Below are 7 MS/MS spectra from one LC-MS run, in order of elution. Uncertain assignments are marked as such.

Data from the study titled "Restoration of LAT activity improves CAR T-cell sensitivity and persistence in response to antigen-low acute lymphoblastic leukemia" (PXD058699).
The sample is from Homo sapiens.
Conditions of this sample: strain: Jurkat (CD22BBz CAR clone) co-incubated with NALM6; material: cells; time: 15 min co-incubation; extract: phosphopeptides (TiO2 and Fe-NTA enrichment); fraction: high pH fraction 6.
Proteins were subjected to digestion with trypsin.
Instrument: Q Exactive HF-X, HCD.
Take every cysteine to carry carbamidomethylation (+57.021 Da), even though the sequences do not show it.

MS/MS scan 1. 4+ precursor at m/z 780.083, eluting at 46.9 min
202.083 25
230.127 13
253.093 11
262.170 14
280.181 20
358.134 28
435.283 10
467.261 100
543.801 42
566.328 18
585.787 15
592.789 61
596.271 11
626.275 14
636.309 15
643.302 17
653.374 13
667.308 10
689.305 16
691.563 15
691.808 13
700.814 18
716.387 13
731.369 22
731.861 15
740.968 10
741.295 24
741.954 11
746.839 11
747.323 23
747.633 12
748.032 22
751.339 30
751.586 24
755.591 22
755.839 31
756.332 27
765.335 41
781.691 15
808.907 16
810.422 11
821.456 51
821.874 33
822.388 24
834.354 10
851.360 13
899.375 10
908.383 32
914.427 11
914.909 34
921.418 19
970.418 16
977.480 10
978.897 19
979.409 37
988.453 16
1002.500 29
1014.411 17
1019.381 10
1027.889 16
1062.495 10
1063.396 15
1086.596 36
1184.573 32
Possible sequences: {"WAHDK[+4.0251]FSGEEGEIEDDES[+79.9663]GTENR[+6.0201]EEK[+4.0251]": 0.60, "WAHDK[+4.0251]FSGEEGEIEDDESGT[+79.9663]ENR[+6.0201]EEK[+4.0251]": 0.30}
From protein: Thyroid hormone receptor-associated protein 3 (THRAP3, Q9Y2W1)
Assigned peaks, assuming the first: 280.18: y2, 908.38: y23+++, 1062.50: b9, 596.27: b10++, 689.31: b12++, 262.17: y2-H2O, 585.79: y10-H3PO4++, 643.30: y11-H3PO4++, 700.81: y12-H3PO4++, 741.30: y12-NH3++, 765.34: y13-H3PO4++, 821.87: y14-H3PO4++, 914.91: y16-H3PO4++, 230.13: a2, 755.59: prec-H3PO4++++, 755.84: prec-H3PO4++++ isotope

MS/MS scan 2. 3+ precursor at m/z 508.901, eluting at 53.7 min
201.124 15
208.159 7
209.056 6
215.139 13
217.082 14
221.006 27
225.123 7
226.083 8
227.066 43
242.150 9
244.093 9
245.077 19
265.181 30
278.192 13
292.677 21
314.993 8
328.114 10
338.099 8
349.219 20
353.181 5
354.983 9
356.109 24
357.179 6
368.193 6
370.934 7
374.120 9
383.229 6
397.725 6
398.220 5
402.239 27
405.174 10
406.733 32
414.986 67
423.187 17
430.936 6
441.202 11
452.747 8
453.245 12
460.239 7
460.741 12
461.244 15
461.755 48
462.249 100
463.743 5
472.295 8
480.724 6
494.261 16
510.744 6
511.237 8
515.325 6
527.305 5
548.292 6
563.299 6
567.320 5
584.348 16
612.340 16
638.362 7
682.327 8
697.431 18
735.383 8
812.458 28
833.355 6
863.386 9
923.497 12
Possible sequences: {"EDEIQDIS[+79.9663]LHGGK[+4.0251]": 0.99}
Backbone bonds with an ion: 7 of 12; From protein: Pericentrin (PCNT, O95613); Order not fixed by the main ion series: E1-D2, I4-I7, G12-K13
Assigned peaks: 208.16: y2, 265.18: y3, 402.24: y4, 515.33: y5, 682.33: y6, 245.08: b2, 374.12: b3, 584.35: y6-H3PO4, 292.68: y6-H3PO4++, 697.43: y7-H3PO4, 349.22: y7-H3PO4++, 812.46: y8-H3PO4, 406.73: y8-H3PO4++, 510.74: y9-H2O++, 511.24: y9-NH3++, 527.31: y10-H3PO4++, 227.07: b2-H2O, 356.11: b3-H2O, 217.08: a2, 357.18: int. IQD

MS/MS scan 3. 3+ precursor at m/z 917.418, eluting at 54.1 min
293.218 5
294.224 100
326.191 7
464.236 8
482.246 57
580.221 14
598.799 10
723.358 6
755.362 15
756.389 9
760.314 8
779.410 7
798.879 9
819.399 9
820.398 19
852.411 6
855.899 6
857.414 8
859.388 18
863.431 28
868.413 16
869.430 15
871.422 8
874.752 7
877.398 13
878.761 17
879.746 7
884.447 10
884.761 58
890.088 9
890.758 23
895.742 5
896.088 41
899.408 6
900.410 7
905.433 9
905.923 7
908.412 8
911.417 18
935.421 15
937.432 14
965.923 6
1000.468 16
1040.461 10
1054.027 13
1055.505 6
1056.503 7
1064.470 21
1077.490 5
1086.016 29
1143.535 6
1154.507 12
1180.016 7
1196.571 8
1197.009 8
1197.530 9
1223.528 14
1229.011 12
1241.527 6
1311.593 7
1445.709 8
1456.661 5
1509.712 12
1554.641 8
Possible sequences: {"YR[+6.0201]SS[+79.9663]PTVYNSPTDK[+4.0251]EDYM[+15.9949]TDLR[+6.0201]": 0.85, "YR[+6.0201]S[+79.9663]SPTVYNSPTDK[+4.0251]EDYM[+15.9949]TDLR[+6.0201]": 0.15}
Backbone bonds with an ion: 12 of 21; From protein: Transmembrane protein 209 (TMEM209, Q96SK2); Order not fixed by the main ion series: Y1-R2, S3-S4, P5-V7, P11-T12, Y17-D20, L21-R22
Assigned peaks, assuming the first: 294.22: y2, 820.40: y6, 935.42: y7, 1064.47: y8, 1196.57: y9, 598.80: y9++, 1311.59: y10, 1509.71: y12, 755.36: y12++, 798.88: y13++, 855.90: y14++, 937.43: y15++, 1086.02: y18++, 326.19: b2, 580.22: b4, 877.40: b7, 1040.46: b8, 1154.51: b9, 1241.53: b10, 1554.64: b13, 908.41: b15++, 965.92: b16++, 1229.01: b20++, 871.42: y7-CH4SO, 1000.47: y8-CH4SO, 1445.71: y12-CH4SO, 723.36: y12-CH4SO++, 905.43: y15-CH4SO++, 1077.49: y18-NH3++, 482.25: b4-H3PO4, 760.31: b6-H2O, 779.41: b7-H3PO4, 859.39: b7-H2O, 1056.50: b9-H3PO4, 1143.54: b10-H3PO4, 1223.53: b10-H2O, 1456.66: b13-H3PO4, 899.41: b15-H2O++, 1180.02: b20-H3PO4++, 884.76: prec-H3PO4+++, 896.09: prec-CH4SO+++, 911.42: prec-H2O+++

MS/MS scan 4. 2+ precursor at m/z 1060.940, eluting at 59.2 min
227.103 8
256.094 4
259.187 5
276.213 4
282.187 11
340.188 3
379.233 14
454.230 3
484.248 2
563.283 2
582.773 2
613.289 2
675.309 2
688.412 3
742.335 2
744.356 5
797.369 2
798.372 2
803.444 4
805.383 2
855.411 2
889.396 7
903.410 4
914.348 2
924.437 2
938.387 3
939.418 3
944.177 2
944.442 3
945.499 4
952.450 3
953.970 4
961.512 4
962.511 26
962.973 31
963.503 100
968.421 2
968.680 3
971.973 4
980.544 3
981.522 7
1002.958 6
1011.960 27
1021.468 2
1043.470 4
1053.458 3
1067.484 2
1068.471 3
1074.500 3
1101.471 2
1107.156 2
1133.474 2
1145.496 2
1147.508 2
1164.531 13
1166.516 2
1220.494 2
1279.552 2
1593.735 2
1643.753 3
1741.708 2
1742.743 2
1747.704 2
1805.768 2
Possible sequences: {"LR[+6.0201]PISDDS[+79.9663]ES[+79.9663]IEESDTR[+6.0201]": 0.90}
Backbone bonds with an ion: 8 of 16; From protein: Centromere protein U (CENPU, Q71F23); Order not fixed by the main ion series: L1-R2, P3-D6, S8-S10, S14-D15, T16-R17
Assigned peaks: 282.19: y2, 484.25: y4, 613.29: y5, 742.34: y6, 855.41: y7, 276.21: b2, 688.41: b6, 803.44: b7, 924.44: y8-H3PO4, 1220.49: y10-H3PO4, 1747.70: y15-H3PO4, 914.35: y15-H2O++, 259.19: b2-NH3, 1741.71: b15-H3PO4, 1011.96: prec-H3PO4++

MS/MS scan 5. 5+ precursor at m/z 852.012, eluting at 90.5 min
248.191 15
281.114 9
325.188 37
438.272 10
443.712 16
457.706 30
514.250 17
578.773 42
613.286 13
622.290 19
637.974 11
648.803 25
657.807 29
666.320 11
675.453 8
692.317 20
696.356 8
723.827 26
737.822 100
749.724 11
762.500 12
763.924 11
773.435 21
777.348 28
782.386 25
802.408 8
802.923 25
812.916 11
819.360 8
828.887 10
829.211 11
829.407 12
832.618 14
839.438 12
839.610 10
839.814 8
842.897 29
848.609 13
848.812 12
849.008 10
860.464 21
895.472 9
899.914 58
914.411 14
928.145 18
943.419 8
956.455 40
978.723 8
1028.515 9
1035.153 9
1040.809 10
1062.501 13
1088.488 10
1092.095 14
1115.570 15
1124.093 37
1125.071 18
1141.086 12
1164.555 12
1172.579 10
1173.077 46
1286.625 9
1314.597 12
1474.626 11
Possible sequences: {"DR[+6.0201]EGPTDHLESACPLNLPLQNNHTAADM[+15.9949]YLSPVR[+6.0201]S[+79.9663]PK[+4.0251]": 0.90}
Backbone bonds with an ion: 15 of 36; From protein: Retinoblastoma-associated protein (RB1, P06400); Order not fixed by the main ion series: D1-D7, P14-L15, P18-M28, P32-S35, P36-K37
Assigned peaks: 248.19: y2, 773.44: y6, 860.46: y7, 325.19: y8+++, 1173.08: y20++, 782.39: y20+++, 1286.63: y22++, 928.15: y24+++, 777.35: b7, 914.41: b8, 457.71: b8++, 514.25: b9++, 578.77: b10++, 622.29: b11++, 1314.60: b12, 657.81: b12++, 1474.63: b13, 737.82: b13++, 842.90: b15++, 899.91: b16++, 956.46: b17++, 637.97: b17+++, 1040.81: b28+++, 675.45: y6-H3PO4, 762.50: y7-H3PO4, 1124.09: y20-H3PO4++, 1164.56: y20-NH3++, 613.29: b11-H2O++, 648.80: b12-H2O++, 848.61: prec-NH3^5, 438.27: int. PLNL, 848.81: prec-NH3^5 isotope, 849.01: prec-NH3^5 2nd isotope

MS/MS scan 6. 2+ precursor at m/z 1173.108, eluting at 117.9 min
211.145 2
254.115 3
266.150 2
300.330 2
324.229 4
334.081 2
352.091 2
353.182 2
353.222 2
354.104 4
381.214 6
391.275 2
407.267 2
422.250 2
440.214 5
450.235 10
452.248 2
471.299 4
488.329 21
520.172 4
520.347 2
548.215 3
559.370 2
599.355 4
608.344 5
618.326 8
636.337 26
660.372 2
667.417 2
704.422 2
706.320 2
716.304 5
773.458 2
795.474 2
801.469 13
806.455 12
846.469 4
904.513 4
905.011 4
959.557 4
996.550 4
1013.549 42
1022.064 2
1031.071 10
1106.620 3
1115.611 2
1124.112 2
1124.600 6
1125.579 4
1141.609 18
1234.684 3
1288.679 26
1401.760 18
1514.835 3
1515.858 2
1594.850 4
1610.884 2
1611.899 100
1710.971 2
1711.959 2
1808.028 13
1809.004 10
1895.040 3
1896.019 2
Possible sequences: {"SVS[+79.9663]PSPVPLLFQPDQNAPPIR[+6.0201]": 0.95}
Backbone bonds with an ion: 14 of 20; Order not fixed by the main ion series: S1-S3, P13-D14, Q15-N16, P19-R21
Assigned peaks: 391.28: y3, 488.33: y4, 559.37: y5, 801.47: y7, 1013.55: y9, 1141.61: y10, 1288.68: y11, 1401.76: y12, 1514.84: y13, 1611.90: y14, 806.46: y14++, 1710.97: y15, 1808.03: y16, 904.51: y16++, 1895.04: y17, 996.55: y18++, 354.10: b3, 471.30: y4-NH3, 1124.60: y10-NH3, 1594.85: y14-NH3, 1031.07: y19-H3PO4++, 353.18: b4-H3PO4, 440.21: b5-H3PO4, 520.17: b5-H2O, 636.34: b7-H3PO4, 716.30: b7-H2O, 846.47: b9-H3PO4, 959.56: b10-H3PO4, 1106.62: b11-H3PO4, 1234.68: b12-H3PO4, 1124.11: prec-H3PO4++, 211.15: int. PL, 266.15: int. APP, 324.23: int. PLL, 334.08: int. S[+79.9663]PS-H2O, 352.09: int. S[+79.9663]PS, 381.21: int. PSPV, 407.27: int. PVPL, 520.35: int. PVPLL, 599.36: int. PLLFQ, 667.42: int. PVPLLF, 905.01: y16++ isotope

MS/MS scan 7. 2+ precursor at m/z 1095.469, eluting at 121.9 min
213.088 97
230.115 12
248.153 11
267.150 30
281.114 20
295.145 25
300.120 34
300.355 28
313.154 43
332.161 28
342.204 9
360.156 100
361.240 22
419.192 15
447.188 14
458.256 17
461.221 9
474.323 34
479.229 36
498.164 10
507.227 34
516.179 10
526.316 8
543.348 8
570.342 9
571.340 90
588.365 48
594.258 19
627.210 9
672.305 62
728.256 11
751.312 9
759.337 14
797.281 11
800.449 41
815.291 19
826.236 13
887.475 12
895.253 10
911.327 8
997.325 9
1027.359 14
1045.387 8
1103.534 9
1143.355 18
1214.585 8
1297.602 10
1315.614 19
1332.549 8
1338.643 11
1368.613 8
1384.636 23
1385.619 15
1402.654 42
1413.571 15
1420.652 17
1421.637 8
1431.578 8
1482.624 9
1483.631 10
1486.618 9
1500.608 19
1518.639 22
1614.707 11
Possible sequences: {"K[+4.0251]DILNPDSS[+79.9663]M[+15.9949]ETSPDFFF": 0.85, "K[+4.0251]DILNPDS[+79.9663]SM[+15.9949]ETSPDFFF": 0.05, "K[+4.0251]DILNPDSSM[+15.9949]ET[+79.9663]SPDFFF": 0.05}
Backbone bonds with an ion: 9 of 17; From protein: Gamma-interferon-inducible protein 16 (IFI16, Q16666); Order not fixed by the main ion series: K1-D2, P6-D7, S9-T12, P14-F16
Assigned peaks, assuming the first: 313.15: y2, 672.31: y5, 759.34: y6, 248.15: b2, 361.24: b3, 474.32: b4, 588.37: b5, 800.45: b7, 887.48: b8, 1518.64: b13, 295.15: y2-H2O, 571.34: b5-NH3, 1103.53: b10-H3PO4, 1420.65: b13-H3PO4, 1500.61: b13-H2O, 751.31: b13-NH3++, 300.12: int. PDS, 342.20: int. DIL, 360.16: int. PDF, 447.19: int. SPDF, 507.23: int. PDFF